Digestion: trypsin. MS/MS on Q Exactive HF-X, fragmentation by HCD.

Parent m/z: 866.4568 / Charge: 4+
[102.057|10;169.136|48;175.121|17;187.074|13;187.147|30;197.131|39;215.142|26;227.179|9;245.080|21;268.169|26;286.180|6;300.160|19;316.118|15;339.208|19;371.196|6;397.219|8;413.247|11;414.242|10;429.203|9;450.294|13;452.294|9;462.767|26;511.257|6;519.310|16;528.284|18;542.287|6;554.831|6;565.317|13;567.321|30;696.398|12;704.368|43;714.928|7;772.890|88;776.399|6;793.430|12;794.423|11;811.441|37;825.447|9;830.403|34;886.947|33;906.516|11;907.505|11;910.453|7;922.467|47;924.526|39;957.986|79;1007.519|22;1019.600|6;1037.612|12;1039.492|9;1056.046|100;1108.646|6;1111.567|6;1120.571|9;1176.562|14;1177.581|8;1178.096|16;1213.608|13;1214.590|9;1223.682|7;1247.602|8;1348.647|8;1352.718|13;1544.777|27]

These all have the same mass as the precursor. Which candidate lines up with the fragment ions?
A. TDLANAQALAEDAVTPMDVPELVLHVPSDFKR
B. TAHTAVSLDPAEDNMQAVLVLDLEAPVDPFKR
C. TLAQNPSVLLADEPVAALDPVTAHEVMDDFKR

Candidate C, TLAQNPSVLLADEPVAALDPVTAHEVMDDFKR. Matched b and y ions per candidate: 2 for A, 1 for B and 28 for C.

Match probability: 0.99
Peak labels: imm. E = 102.057, y1 = 175.121, internal AD = 187.074, a2 = 187.147, b2-H2O = 197.131, b2 = 215.142, internal LL = 227.179, internal DE = 245.080, b3-H2O = 268.169, b3 = 286.180, internal LAD = 300.160, internal ADE = 316.118, internal PVAA = 339.208, internal AALD = 371.196, internal LLAD = 413.247, b4 = 414.242, internal LADE = 429.203, internal PVAAL = 452.294, b5-NH3 = 511.257, b5 = 528.284, y4 = 565.317, internal PVAALD = 567.321, y19+++ = 704.368, y13++ = 772.890, b8-H2O = 793.430, b8 = 811.441, y14++ = 830.403, y15++ = 886.947, b9-H2O = 906.516, b9-NH3 = 907.505, y7 = 910.453, y16++ = 922.467, b9 = 924.526, y17++ = 957.986, y18++ = 1007.519, b10-H2O = 1019.600, b10 = 1037.612, y8 = 1039.492, y19++ = 1056.046, b11 = 1108.646, y20-H2O++ = 1111.567, y20++ = 1120.571, y9 = 1176.562, y22++ = 1213.608, b12 = 1223.682, y10 = 1247.602, y11 = 1348.647, b13 = 1352.718, y13 = 1544.777